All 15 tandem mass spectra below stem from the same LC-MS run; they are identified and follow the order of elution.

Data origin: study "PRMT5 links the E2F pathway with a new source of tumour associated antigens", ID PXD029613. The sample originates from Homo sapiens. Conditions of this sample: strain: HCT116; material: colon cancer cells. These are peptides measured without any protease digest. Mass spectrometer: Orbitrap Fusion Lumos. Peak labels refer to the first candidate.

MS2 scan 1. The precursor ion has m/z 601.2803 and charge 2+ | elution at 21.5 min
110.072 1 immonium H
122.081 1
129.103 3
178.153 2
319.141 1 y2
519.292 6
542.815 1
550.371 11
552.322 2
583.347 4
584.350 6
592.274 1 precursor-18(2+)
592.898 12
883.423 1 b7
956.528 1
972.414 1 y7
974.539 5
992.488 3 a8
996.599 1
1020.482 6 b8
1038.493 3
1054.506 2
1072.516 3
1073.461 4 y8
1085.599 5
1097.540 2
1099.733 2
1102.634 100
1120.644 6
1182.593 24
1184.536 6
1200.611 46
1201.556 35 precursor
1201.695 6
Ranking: {"KTDMNRHHY": "90%"}
Elemental formula: C50H76N18O15S
Protein match: Calsyntenin-1 (CLSTN1, O94985)
Position in protein: 410-418

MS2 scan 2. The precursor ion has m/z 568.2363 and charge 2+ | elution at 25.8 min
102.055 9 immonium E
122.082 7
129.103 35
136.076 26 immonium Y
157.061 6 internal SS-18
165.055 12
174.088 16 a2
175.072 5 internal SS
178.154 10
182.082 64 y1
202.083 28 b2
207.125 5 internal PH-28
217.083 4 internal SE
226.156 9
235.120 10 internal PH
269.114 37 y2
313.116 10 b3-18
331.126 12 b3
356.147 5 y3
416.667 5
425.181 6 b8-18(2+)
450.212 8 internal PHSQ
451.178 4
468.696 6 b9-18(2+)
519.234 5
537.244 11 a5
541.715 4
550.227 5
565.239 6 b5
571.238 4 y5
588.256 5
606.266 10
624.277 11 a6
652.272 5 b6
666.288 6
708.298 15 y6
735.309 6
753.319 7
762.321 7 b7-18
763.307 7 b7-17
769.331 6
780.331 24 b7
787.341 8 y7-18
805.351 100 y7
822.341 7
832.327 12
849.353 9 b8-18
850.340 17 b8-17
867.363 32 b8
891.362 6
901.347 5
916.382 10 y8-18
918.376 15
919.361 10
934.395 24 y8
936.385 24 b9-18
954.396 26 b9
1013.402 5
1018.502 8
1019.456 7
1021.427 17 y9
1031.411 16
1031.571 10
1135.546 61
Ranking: {"NSEPHSQSSY": "99%"}
Elemental formula: C46H66N14O20
Protein match: Microtubule-associated tumor suppressor 1 (MTUS1, Q9ULD2)
Position in protein: 319-328

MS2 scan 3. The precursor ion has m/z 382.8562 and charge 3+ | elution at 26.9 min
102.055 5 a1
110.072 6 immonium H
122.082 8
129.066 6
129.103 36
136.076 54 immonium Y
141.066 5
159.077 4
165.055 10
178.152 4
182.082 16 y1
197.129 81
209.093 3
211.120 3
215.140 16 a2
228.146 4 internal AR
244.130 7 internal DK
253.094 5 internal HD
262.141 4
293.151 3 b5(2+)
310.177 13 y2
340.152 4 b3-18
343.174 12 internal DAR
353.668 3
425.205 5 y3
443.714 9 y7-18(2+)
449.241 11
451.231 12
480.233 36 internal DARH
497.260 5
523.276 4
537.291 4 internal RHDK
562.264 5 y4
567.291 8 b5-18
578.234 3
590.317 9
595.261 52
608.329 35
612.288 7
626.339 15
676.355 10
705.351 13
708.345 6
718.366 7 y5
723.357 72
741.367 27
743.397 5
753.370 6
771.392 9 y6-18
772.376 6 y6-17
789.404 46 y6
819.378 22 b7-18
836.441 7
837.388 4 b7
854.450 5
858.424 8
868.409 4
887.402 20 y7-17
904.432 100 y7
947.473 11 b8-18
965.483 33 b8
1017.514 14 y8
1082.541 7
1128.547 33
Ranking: {"ELDARHDKY": "99%"}
Elemental formula: C49H75N15O17
Protein match: Translin-associated protein X (TSNAX, Q99598)
Position in protein: 45-53

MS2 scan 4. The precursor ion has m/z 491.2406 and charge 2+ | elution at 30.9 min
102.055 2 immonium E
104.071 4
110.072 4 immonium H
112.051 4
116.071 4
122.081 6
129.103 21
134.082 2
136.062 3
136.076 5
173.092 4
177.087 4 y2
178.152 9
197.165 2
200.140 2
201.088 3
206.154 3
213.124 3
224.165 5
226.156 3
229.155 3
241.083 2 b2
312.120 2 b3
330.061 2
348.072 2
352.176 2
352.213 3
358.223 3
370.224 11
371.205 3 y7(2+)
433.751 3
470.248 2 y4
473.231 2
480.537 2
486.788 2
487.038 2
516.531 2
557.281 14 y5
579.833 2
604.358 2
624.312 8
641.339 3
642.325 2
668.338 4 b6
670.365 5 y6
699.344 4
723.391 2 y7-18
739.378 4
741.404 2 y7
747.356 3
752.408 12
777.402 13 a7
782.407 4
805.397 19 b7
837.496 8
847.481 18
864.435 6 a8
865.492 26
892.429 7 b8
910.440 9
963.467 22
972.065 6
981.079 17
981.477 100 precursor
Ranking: {"(-17.03)-QEALSRHSA": "99%"}
Elemental formula: C40H64N14O15
Protein match: Small ribosomal subunit protein mS22 (MRPS22, P82650)
Position in protein: 350-358

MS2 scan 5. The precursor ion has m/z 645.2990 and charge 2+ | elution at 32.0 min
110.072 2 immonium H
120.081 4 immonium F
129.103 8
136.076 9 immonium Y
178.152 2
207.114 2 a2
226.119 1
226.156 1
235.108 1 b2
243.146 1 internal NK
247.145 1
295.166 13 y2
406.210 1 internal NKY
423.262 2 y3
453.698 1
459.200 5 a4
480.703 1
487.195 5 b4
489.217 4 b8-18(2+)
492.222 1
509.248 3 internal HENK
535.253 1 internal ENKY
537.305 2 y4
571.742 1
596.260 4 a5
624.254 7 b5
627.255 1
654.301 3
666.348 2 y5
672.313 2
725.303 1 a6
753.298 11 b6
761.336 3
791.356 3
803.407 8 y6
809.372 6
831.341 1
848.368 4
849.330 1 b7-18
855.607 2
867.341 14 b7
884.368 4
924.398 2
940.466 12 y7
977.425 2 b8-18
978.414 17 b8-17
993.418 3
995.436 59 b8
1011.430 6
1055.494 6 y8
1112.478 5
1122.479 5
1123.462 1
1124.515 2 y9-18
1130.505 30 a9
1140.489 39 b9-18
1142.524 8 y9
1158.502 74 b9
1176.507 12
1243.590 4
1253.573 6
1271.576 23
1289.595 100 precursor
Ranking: {"FSDHHENKYL": "99%"}
Elemental formula: C58H80N16O18
Protein match: Short transient receptor potential channel 4-associated protein (TRPC4AP, Q8TEL6)
Position in protein: 465-474

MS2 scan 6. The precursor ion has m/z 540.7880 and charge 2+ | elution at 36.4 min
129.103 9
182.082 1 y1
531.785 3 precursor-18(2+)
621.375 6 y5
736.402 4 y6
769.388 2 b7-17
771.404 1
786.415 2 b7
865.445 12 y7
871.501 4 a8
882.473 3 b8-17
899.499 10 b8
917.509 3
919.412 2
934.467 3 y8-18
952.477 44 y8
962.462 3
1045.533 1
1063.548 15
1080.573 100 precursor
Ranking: {"KSEDGRLIY": "99%"}
Elemental formula: C47H77N13O16
Protein match: Transmembrane protein 70, mitochondrial (TMEM70, Q9BUB7)
Position in protein: 88-96

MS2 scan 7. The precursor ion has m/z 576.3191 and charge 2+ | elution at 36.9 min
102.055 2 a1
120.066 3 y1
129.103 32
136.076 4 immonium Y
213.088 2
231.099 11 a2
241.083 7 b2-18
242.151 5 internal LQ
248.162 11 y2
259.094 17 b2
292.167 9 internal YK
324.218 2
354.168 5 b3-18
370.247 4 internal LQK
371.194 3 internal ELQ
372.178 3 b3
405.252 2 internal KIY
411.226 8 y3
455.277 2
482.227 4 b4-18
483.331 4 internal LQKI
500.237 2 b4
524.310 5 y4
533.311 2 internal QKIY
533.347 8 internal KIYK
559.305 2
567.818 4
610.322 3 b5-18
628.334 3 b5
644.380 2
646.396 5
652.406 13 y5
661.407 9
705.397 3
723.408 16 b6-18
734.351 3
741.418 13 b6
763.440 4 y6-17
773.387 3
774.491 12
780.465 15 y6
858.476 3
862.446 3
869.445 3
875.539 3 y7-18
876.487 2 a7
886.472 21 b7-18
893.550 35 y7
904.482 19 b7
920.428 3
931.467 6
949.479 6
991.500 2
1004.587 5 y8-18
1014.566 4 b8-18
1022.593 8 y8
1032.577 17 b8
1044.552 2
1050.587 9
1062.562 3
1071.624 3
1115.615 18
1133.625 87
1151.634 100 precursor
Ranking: {"EELQKIYKT": "99%"}
Elemental formula: C52H86N12O17
Protein match: Sorting nexin-14 (SNX14, Q9Y5W7)
Position in protein: 391-399

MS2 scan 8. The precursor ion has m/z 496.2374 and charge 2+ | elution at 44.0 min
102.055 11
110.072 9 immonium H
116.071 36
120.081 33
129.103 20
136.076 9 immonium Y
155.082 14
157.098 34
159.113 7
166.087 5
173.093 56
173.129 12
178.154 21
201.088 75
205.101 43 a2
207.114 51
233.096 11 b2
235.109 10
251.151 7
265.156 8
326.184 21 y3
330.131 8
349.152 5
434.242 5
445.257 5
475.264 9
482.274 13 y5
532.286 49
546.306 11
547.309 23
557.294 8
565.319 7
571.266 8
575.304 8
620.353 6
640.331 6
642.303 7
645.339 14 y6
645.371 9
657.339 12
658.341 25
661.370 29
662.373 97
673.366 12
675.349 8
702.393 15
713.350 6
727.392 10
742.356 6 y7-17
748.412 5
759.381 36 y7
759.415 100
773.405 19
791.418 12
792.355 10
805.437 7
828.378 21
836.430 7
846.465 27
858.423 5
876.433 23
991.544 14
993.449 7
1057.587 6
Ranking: {"TMNYGVHAV": "90%"}
Elemental formula: C43H66N12O13S
Protein match: Very long chain fatty acid elongase 6 (ELOVL6, Q9H5J4)
Position in protein: 168-176

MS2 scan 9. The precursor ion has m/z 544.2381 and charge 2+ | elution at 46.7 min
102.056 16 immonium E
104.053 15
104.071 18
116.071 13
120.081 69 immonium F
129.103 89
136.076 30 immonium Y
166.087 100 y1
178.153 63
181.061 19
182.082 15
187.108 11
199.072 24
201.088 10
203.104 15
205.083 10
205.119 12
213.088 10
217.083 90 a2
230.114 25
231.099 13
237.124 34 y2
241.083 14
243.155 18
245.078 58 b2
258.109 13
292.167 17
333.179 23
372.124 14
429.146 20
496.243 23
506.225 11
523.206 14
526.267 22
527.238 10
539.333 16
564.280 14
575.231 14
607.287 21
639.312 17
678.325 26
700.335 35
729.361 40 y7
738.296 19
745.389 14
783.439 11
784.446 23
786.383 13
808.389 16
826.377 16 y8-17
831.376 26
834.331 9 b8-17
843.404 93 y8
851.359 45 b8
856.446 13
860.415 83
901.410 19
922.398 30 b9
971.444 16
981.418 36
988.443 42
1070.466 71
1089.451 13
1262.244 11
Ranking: {"DENGSKGYAF": "90%"}
Elemental formula: C47H66N12O18
Protein match: Polyadenylate-binding protein 4 (PABPC4, Q13310)
Position in protein: 133-142

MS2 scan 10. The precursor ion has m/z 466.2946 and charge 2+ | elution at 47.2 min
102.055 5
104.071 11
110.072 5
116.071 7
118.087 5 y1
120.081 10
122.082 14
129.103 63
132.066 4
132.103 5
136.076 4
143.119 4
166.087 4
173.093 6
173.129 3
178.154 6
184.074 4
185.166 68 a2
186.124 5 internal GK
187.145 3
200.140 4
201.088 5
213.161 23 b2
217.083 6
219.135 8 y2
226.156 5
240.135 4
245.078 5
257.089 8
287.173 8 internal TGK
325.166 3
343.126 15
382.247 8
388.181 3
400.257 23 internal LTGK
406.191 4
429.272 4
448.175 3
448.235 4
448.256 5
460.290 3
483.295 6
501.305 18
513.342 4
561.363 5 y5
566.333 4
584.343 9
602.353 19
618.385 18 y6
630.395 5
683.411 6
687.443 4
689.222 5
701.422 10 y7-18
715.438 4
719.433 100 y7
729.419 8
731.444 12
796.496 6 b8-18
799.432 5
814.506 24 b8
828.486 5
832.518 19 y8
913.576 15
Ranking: {"VLTGKLTTV": "99%"}
Elemental formula: C42H78N10O13
Protein match: Proteinase-activated receptor 2 (F2RL1, P55085)
Position in protein: 68-76

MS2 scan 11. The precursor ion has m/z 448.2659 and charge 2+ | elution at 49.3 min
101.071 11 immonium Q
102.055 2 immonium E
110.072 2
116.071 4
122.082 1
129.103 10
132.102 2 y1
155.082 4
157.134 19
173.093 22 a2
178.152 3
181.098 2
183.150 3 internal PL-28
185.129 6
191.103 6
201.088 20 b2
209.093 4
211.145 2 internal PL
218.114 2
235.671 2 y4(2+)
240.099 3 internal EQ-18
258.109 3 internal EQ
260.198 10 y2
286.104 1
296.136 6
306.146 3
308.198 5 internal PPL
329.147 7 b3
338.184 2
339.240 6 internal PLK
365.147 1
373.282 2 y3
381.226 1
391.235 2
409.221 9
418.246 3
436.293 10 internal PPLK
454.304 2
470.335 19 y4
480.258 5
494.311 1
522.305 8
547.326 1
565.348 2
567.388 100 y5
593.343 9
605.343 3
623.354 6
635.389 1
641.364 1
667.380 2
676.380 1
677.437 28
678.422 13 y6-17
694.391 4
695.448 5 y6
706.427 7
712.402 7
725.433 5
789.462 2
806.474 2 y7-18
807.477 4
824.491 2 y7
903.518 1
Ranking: {"AEQPPLKL": "99%"}
Elemental formula: C41H70N10O12
Protein match: Genetic suppressor element 1 (GSE1, Q14687)
Position in protein: 779-786

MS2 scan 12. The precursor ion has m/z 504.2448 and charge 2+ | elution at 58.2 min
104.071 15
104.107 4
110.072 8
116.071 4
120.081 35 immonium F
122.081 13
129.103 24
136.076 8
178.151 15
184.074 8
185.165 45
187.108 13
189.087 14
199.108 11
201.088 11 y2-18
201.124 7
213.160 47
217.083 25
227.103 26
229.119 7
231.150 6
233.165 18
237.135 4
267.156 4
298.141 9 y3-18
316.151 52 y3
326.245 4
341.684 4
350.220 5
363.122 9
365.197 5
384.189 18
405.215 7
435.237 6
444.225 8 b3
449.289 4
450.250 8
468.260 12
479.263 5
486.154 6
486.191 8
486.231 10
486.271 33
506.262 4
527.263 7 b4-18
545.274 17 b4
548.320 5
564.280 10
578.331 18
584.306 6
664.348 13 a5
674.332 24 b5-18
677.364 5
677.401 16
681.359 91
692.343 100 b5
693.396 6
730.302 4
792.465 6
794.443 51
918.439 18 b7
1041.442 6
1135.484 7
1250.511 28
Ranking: {"KEWTFPEA": "98%"}
Elemental formula: C48H66N10O14
Protein match: UDP-sugar transporter protein SLC35A5 (SLC35A5, Q9BS91)
Position in protein: 208-215

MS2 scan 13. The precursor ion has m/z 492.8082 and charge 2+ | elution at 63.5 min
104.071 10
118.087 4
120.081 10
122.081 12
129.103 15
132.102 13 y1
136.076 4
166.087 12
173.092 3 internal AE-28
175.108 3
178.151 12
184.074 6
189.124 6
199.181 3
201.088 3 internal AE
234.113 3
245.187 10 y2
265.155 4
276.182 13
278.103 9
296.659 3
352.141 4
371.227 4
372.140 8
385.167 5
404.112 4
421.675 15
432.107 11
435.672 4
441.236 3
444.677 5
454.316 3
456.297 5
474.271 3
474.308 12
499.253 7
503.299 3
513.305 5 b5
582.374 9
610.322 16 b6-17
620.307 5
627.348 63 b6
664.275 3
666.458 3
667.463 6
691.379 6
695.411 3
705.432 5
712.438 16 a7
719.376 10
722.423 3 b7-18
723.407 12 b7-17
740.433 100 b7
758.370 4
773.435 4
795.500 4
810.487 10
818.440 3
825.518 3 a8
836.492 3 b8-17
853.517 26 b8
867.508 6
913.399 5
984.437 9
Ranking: {"KLAEANLLL": "95%"}
Elemental formula: C45H81N11O13
Protein match: snRNA-activating protein complex subunit 4 (SNAPC4, Q5SXM2)
Position in protein: 100-108

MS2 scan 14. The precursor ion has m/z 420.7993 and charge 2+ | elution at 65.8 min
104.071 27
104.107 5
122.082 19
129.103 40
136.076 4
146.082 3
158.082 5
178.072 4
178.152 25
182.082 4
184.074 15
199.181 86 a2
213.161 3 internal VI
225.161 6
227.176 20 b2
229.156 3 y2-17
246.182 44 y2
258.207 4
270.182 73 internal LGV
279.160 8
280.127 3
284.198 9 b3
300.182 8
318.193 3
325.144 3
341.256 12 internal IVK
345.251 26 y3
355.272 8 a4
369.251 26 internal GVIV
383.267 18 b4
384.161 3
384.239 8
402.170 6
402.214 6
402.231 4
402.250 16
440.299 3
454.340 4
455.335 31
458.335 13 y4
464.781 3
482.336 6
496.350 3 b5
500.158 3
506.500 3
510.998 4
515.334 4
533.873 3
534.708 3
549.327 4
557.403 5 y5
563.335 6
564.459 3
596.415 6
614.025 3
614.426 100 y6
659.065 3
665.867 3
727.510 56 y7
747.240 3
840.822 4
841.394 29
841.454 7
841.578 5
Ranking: {"ILGVIVKV": "99%"}
Elemental formula: C41H77N9O9
Protein match: Lecithin retinol acyltransferase (LRAT, O95237)
Position in protein: 98-105

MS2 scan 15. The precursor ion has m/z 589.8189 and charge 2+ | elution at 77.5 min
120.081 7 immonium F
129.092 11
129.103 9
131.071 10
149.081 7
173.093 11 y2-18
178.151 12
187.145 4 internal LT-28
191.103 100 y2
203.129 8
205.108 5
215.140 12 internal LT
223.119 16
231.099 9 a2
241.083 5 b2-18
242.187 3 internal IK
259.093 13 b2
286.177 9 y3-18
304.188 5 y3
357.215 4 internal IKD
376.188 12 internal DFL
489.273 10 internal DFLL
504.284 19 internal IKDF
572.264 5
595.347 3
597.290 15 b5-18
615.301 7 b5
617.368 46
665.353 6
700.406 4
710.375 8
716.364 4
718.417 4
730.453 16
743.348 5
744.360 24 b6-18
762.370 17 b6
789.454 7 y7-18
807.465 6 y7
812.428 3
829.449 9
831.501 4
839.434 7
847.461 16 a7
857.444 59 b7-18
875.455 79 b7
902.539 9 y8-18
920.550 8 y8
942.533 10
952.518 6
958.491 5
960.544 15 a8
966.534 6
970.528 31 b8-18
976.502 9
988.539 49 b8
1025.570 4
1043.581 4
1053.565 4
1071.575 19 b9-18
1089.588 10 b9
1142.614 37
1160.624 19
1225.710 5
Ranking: {"EEIKDFLLTA": "99%"}
Elemental formula: C54H87N11O18
Protein match: Large ribosomal subunit protein eL38 (RPL38, P63173)
Position in protein: 6-15